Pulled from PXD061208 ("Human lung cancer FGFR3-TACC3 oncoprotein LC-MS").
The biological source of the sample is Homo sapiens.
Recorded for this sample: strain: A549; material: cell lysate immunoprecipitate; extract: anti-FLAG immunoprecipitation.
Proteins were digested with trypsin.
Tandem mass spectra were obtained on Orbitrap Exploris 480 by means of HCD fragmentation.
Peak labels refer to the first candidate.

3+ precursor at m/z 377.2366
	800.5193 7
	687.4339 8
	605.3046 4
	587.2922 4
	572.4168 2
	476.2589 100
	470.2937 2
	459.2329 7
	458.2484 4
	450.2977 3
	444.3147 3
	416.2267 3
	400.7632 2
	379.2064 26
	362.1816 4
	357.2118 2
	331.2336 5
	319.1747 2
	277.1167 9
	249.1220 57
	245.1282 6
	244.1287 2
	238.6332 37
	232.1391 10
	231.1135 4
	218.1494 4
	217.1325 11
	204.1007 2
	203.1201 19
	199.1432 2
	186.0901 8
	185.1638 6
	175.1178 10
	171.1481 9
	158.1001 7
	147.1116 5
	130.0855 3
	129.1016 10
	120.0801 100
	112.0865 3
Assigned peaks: 129.10 [y1-H2O] | 130.09 [y1-NH3] | 147.11 [y1] | 203.12 [a2] | 218.15 [y2] | 231.11 [b2] | 331.23 [y3] | 400.76 [y7(2+)] | 444.31 [y4] | 450.30 [y8(2+)] | 572.42 [y5] | 687.43 [y6] | 800.52 [y7]
Proposed peptide: MVVLDKLLAK 0.90
Modified residues: none | Elemental formula: C52H96N12O13S | Bond coverage: 8 of 9 | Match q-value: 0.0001 | From protein: SWI/SNF-related matrix-associated actin-dependent regulator of chromatin subfamily A member 1 (SMARCA1, P28370) | Residues the ladder does not order: M1-V2